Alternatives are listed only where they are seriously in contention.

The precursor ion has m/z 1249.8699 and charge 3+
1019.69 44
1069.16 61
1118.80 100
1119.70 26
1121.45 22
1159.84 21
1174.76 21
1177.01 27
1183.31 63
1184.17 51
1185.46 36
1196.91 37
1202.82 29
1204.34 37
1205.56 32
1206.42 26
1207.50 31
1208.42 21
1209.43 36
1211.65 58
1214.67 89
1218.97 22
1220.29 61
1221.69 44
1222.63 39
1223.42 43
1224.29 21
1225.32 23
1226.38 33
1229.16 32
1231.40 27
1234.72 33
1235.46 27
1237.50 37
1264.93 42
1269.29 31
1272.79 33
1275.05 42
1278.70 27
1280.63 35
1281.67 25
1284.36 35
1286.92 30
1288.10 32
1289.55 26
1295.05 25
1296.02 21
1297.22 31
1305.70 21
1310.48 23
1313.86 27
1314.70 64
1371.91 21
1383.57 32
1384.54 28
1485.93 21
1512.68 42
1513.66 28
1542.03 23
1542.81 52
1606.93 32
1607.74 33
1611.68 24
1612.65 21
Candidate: ELYDFAQEHLMDDDEGEVVEYVDDLLETEESA
Confidence: 90%
Mass error: +1.3 ppm | Share of listed intensity explained: 27% | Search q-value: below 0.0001 | Protein: Cartilage-associated protein (Crtap, Q9CYD3) | Position in protein: 369-400 | Neutral mass: 3746.588 Da
Identified fragments: 1019.69 is b17++, 1069.16 is b18++, 1118.80 is b19++, 1121.45 is y10, 1183.31 is b20++, 1264.93 is b21++, 1371.91 is b23++, 1383.57 is y12, 1384.54 is y12 13C, 1485.93 is b25++, 1512.68 is y13, 1513.66 is y13 13C, 1542.03 is b26++, 1606.93 is b27++, 1611.68 is y14, 1612.65 is y14 13C

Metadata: The sample is from Mus musculus. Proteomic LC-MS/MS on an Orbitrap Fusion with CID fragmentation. Sample details: material: pulmonary artery smooth muscle cells; treatment: hypoxia. Enzymatic digestion was performed using trypsin. Analysis was carried out on Orbitrap Fusion ETD. The fragment scans are low resolution (about ±0.5 m/z).